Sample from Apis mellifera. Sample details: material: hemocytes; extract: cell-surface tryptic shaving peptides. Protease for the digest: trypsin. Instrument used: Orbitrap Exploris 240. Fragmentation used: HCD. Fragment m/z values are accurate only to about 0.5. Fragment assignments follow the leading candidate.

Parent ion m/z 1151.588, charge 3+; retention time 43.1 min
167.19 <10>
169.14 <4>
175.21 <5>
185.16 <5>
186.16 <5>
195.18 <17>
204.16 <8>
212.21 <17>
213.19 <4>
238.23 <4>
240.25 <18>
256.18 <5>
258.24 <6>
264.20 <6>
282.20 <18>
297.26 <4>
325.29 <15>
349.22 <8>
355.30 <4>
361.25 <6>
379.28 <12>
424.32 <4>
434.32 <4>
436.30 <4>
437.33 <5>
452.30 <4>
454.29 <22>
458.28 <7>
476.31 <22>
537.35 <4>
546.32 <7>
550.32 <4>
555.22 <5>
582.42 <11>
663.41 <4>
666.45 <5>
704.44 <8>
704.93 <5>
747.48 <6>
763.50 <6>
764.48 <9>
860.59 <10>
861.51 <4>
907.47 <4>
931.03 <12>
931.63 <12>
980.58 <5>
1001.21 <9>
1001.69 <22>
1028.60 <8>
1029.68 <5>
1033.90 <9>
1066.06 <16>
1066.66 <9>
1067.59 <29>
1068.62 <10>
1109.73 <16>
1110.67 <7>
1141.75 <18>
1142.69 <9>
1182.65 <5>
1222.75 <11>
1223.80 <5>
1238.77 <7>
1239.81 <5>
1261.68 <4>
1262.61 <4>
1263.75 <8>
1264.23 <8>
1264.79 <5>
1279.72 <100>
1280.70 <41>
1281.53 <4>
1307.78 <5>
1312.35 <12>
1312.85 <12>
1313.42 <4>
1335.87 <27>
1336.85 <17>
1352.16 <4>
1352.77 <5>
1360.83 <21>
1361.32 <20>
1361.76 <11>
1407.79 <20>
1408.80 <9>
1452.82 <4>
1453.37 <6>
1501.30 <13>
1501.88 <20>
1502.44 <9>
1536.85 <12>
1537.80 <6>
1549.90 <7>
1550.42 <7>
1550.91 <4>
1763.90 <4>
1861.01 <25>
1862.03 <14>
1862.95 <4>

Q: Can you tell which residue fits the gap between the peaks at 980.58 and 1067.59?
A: gap=87.01; residue=serine (S); residue mass=87.03

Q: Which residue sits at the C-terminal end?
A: Arginine, R.

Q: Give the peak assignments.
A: [(1279.72, "y12"), (1280.70, "y12 isotope"), (1067.59, "y10"), (1861.01, "y17"), (1360.83, "y26 2+"), (1407.79, "y13"), (240.25, "b3-H2O"), (1066.06, "y31 3+"), (1862.03, "y17 isotope"), (1501.30, "y29 2+"), (1312.35, "y25 2+"), (931.03, "y17 2+"), (1536.85, "y14"), (1222.75, "b13"), (1068.62, "y10 isotope"), (1033.90, "y30 3+"), (764.48, "y7"), (1408.80, "y13 isotope"), (1263.75, "y24 2+"), (349.22, "y3"), (704.44, "y13 2+"), (1549.90, "y30 2+"), (747.48, "y7-NH3"), (258.24, "b3"), (1537.80, "y14 isotope"), (1223.80, "b13 isotope"), (1182.65, "y11"), (980.58, "y9"), (424.32, "a5"), (1261.68, "y12-H2O"), (452.30, "b5"), (1763.90, "y16"), (436.30, "y4"), (355.30, "b4"), (663.41, "y6"), (434.32, "b5-H2O"), (550.32, "y5")]

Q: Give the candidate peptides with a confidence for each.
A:
* ASVPPPPSPPPPTSGLLPNLEKPDSSETLNSSSR	confident

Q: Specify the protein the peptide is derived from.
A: Mitochondrial import receptor subunit TOM40 homolog 1 (408284, A0A7M7R299), residues 7 to 40.